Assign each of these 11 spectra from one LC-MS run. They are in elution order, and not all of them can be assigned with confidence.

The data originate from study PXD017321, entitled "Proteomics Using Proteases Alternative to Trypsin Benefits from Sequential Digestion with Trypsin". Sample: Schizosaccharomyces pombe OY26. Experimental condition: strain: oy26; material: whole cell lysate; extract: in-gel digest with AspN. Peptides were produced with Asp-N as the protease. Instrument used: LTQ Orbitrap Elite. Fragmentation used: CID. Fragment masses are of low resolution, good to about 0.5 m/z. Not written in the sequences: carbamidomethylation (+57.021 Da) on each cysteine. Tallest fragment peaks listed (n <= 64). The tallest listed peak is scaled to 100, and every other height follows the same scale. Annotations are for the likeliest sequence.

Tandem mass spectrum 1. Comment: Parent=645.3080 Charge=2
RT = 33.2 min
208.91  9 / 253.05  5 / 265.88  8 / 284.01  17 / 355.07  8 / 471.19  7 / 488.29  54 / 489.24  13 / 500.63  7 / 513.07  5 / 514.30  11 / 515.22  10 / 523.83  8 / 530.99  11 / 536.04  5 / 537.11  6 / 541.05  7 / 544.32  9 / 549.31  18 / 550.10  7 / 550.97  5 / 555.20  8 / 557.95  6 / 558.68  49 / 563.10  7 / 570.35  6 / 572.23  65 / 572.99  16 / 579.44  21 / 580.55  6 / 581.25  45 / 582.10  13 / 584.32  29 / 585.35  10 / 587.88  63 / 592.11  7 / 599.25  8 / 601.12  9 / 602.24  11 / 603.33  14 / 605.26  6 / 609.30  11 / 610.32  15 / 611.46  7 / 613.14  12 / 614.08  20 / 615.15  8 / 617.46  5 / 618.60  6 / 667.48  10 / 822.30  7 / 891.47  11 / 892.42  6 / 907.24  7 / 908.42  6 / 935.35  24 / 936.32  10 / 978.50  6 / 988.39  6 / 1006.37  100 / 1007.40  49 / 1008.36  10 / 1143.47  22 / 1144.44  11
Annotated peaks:
m/z 284.01: y2+
m/z 355.07: y3+
m/z 555.20: y5+
m/z 500.63: y9++
m/z 544.32: y10++
m/z 587.88: y11++
m/z 822.30: b8+
m/z 935.35: b9+
m/z 1006.37: b10+
m/z 1143.47: b11+
m/z 572.23: b11++
m/z 537.11: y5-H2O+
m/z 988.39: b10-H2O+
m/z 978.50: a10+
m/z 936.32: b9+ isotope
m/z 1007.40: b10+ isotope
m/z 1144.44: b11+ isotope
Match: DSSSTRTSLAHQ
Est. probability: 99%
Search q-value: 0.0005 | Organism: Schizosaccharomyces pombe

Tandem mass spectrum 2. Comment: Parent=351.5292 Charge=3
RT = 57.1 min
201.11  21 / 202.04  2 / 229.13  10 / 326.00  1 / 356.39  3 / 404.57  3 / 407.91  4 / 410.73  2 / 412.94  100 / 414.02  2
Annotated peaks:
m/z 412.94: y7++
m/z 229.13: b2+
m/z 201.11: a2+
Match: DILAEHLKN
Est. probability: 90%
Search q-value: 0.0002 | Organism: Schizosaccharomyces pombe

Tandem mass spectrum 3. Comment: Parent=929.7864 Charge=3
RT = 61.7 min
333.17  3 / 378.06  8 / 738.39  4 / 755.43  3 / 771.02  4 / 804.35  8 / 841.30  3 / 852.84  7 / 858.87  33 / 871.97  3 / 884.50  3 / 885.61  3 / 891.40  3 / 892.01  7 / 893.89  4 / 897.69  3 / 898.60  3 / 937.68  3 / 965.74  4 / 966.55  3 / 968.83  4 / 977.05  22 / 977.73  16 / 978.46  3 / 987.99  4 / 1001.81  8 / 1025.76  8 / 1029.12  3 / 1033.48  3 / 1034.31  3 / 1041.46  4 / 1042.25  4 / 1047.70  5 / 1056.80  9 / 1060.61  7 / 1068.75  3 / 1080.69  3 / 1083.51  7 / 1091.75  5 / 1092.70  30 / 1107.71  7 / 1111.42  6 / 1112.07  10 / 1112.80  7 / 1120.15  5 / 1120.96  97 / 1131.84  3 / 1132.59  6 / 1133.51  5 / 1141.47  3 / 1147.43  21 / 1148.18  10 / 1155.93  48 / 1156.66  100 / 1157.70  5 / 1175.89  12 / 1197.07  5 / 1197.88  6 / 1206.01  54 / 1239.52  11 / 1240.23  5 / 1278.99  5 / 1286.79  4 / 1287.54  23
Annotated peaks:
m/z 738.39: y5+
m/z 977.05: y16++
m/z 1120.96: y19++
m/z 1155.93: y20++
m/z 1206.01: y21++
m/z 1287.54: y22++
m/z 858.87: y22+++
m/z 378.06: b3+
m/z 1025.76: b19++
m/z 1175.89: b21++
m/z 1239.52: b22++
m/z 1147.43: y20-H2O++ or y20-NH3++
Match: DVYVAGTEPAYARGRNSLEYHQYK
Est. probability: 90%
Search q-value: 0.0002 | Organism: Schizosaccharomyces pombe

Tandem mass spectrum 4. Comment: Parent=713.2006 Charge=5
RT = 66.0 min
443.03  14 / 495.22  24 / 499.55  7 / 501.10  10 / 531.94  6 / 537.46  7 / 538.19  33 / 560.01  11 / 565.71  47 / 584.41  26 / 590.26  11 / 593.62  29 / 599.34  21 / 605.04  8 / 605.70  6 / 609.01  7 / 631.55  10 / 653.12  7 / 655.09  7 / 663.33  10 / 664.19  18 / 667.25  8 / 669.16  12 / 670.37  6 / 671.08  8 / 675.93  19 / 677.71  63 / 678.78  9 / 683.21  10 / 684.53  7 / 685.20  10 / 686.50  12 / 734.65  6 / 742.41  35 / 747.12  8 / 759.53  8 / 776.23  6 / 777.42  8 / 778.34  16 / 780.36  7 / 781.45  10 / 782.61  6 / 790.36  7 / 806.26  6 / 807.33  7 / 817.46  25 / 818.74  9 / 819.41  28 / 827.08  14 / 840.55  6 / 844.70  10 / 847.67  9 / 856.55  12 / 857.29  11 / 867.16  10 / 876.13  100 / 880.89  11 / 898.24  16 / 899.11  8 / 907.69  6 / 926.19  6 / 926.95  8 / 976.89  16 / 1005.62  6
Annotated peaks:
m/z 759.53: y7+
m/z 827.08: y14++
m/z 926.19: y16++
m/z 976.89: y17++
m/z 584.41: b5+
m/z 677.71: b11++
m/z 856.55: b14++
Match: DALRKRLVTYHEQTTPVVEFYKKKGKWAAV
Est. probability: 90%
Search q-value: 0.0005 | Organism: Schizosaccharomyces pombe

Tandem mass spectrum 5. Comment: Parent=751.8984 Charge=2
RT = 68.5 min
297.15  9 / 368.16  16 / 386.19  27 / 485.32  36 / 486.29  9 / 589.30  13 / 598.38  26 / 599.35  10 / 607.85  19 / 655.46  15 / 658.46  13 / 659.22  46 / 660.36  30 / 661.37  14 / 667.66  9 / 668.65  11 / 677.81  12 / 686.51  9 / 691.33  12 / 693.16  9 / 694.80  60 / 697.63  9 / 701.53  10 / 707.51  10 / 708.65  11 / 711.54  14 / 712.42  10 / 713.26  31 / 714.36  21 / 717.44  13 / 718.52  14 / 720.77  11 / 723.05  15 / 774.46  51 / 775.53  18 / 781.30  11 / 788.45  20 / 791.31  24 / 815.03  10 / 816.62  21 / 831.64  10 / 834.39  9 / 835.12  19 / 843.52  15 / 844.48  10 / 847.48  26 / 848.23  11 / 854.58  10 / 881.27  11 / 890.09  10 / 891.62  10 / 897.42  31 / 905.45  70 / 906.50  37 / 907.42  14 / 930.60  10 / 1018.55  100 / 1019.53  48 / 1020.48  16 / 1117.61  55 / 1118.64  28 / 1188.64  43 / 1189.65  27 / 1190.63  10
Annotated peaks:
m/z 774.46: y7+
m/z 905.45: y8+
m/z 1018.55: y9+
m/z 1117.61: y10+
m/z 1188.64: y11+
m/z 659.22: y12++
m/z 694.80: y13++
m/z 386.19: b4+
m/z 485.32: b5+
m/z 598.38: b6+
m/z 843.52: b8+
m/z 297.15: b3-H2O+
m/z 368.16: b4-H2O+
m/z 486.29: b5+ isotope
m/z 599.35: b6+ isotope
m/z 775.53: y7+ isotope
m/z 844.48: b8+ isotope
m/z 906.50: y8+ isotope
m/z 1019.53: y9+ isotope
m/z 1118.64: y10+ isotope
m/z 1189.65: y11+ isotope
Match: DAKAVIMNPSESLK
Est. probability: 99%
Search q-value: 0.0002 | Organism: Schizosaccharomyces pombe

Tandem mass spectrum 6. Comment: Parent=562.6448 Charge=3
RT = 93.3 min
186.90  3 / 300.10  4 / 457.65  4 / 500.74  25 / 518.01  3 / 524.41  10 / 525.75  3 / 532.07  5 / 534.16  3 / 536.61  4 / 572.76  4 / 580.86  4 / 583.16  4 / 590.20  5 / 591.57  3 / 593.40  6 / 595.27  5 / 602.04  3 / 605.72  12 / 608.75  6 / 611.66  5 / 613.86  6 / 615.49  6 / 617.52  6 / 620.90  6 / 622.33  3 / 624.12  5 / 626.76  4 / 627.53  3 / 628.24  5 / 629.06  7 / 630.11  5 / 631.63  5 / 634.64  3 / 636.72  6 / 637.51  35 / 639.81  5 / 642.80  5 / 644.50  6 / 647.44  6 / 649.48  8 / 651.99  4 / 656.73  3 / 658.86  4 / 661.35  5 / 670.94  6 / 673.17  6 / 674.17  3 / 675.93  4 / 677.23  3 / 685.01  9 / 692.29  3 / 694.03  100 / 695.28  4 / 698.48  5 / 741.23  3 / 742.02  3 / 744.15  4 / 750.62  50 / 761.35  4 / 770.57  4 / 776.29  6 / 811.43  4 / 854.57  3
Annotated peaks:
m/z 647.44: y5+
m/z 637.51: y10++
m/z 694.03: y11++
m/z 750.62: y12++
m/z 500.74: y12+++
m/z 300.10: b3+
m/z 698.48: b6+
m/z 811.43: b7+
m/z 685.01: y11-H2O++
m/z 524.41: y13+++ or b5-H2O+
Match: DAILERIVEHYSLK
Est. probability: 99%
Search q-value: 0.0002 | Organism: Schizosaccharomyces pombe

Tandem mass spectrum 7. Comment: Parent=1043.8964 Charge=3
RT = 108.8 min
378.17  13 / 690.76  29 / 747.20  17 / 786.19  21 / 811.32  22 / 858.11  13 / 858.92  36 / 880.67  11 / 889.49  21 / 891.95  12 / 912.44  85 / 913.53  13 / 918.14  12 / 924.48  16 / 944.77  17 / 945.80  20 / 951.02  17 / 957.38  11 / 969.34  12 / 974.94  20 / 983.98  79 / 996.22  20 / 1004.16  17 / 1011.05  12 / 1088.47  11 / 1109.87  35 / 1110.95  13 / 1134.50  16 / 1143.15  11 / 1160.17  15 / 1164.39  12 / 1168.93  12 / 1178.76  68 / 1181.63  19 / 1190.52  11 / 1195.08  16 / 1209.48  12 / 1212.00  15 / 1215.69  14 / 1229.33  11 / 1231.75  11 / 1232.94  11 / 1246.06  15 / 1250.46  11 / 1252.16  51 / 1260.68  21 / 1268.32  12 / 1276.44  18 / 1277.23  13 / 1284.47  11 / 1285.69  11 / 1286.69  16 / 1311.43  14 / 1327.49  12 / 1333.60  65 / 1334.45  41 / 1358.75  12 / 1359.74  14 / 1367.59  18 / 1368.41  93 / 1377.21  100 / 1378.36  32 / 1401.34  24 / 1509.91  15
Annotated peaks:
m/z 378.17: y3+
m/z 912.44: y7+
m/z 1181.63: y10+
m/z 1509.91: y13+
m/z 1250.46: y22++
m/z 1285.69: y23++
m/z 747.20: b14++
m/z 924.48: b17++
m/z 974.94: b18++
m/z 1109.87: b21++
m/z 1252.16: b23++
m/z 1333.60: b24++
m/z 889.49: b24+++
m/z 1377.21: b25++
m/z 983.98: b27+++
m/z 913.53: y7+ isotope
Match: DTLETASLAHRLALKLNTGVLHFYSPVY
Est. probability: 90%
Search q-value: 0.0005 | Organism: Schizosaccharomyces pombe

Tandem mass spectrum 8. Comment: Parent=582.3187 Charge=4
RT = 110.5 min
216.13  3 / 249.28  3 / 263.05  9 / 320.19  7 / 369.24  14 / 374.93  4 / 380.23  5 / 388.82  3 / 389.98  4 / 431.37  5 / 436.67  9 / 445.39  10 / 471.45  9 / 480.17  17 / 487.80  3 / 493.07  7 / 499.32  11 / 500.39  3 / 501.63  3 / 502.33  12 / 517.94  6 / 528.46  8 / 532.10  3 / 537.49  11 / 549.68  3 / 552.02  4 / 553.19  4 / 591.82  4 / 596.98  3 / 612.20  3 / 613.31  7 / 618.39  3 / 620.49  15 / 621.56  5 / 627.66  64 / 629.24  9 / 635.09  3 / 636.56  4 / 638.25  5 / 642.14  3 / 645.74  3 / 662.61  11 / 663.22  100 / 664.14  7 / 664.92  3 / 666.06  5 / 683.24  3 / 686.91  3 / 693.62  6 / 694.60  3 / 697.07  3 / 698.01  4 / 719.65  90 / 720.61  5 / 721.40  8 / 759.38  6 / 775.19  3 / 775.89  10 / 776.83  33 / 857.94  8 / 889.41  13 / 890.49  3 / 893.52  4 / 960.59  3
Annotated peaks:
m/z 471.45: y7++
m/z 627.66: y10++
m/z 663.22: y11++
m/z 719.65: y12++
m/z 480.17: y12+++
m/z 775.89: y13++
m/z 613.31: b6+
m/z 889.41: b8+
m/z 445.39: b8++
m/z 537.49: b10++
m/z 721.40: b19+++
m/z 263.05: y2-NH3+
m/z 216.13: a2+
m/z 890.49: b8+ isotope
Match: DKNPSAYILAAQLYTRLKNF
Est. probability: 99%
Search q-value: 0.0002 | Organism: Schizosaccharomyces pombe

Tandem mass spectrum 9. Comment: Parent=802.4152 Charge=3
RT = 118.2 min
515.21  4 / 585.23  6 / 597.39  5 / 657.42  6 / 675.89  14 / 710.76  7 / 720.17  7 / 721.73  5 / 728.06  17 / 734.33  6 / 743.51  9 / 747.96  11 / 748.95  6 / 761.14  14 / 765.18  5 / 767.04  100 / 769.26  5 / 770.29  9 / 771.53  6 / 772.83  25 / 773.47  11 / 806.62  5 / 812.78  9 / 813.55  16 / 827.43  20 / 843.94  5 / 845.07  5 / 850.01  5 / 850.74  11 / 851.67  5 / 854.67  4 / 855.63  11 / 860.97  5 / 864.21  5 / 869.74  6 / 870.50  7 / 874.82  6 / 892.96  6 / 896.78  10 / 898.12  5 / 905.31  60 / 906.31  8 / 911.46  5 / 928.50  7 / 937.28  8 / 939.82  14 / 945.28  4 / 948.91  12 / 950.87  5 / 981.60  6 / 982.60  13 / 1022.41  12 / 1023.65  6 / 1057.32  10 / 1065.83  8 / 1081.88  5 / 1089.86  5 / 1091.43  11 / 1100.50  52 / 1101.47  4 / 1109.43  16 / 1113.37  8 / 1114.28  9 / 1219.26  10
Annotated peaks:
m/z 597.39: y6+
m/z 911.46: y10+
m/z 675.89: y14++
m/z 515.21: b5+
m/z 747.96: b15++
m/z 827.43: b17++
m/z 855.63: b18++
m/z 905.31: b19++
m/z 948.91: b20++
m/z 1022.41: b21++
m/z 1065.83: b22++
m/z 1109.43: b23++
m/z 769.26: b8-NH3+
m/z 1100.50: b23-H2O++ or b23-NH3++
Match: DLGNDPSSAVVIGIRGTGVSFSSVA
Est. probability: 90%
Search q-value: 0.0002 | Organism: Schizosaccharomyces pombe

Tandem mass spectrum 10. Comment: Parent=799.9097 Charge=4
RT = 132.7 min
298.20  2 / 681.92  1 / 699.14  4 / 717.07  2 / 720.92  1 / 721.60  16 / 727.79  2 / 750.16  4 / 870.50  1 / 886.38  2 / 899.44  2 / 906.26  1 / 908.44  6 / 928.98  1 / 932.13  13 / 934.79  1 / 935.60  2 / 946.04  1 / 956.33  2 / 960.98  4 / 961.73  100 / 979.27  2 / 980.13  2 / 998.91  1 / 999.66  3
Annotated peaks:
m/z 932.13: b26+++
Match: DSLPESAFYMVGSIDDAVKKAEKIAQELAA
Est. probability: 60%

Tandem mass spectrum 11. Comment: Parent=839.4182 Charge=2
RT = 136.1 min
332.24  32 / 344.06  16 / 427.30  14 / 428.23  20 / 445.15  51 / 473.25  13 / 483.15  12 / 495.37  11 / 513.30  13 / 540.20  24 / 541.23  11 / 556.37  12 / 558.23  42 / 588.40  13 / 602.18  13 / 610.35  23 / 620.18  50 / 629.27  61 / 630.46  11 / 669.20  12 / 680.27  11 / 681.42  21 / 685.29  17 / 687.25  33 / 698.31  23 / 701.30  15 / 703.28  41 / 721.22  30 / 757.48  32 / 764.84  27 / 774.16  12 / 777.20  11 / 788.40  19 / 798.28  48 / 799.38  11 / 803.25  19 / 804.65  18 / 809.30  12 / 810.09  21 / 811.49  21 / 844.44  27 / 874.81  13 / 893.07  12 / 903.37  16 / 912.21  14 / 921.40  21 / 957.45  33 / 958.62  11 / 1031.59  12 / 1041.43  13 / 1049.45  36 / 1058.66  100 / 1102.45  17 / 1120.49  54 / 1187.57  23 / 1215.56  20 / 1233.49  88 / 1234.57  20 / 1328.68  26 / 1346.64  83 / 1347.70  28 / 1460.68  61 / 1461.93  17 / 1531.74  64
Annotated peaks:
m/z 332.24: y3+
m/z 445.15: y4+
m/z 558.23: y5+
m/z 629.27: y6+
m/z 757.48: y7+
m/z 844.44: y8+
m/z 957.45: y9+
m/z 1058.66: y10+
m/z 1187.57: y11+
m/z 344.06: b3+
m/z 620.18: b5+
m/z 721.22: b6+
m/z 921.40: b8+
m/z 1049.45: b9+
m/z 1120.49: b10+
m/z 1233.49: b11+
m/z 1346.64: b12+
m/z 1460.68: b13+
m/z 1531.74: b14+
m/z 428.23: y4-NH3+
m/z 540.20: y5-H2O+
m/z 473.25: b4-H2O+
m/z 602.18: b5-H2O+
m/z 703.28: b6-H2O+
m/z 903.37: b8-H2O+
m/z 1102.45: b10-H2O+
m/z 1215.56: b11-H2O+
m/z 1328.68: b12-H2O+
m/z 630.46: y6+ isotope
m/z 958.62: y9+ isotope
m/z 1234.57: b11+ isotope
m/z 1347.70: b12+ isotope
Match: DDLFETISQALLNAQ
Est. probability: 99%
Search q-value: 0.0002 | Organism: Schizosaccharomyces pombe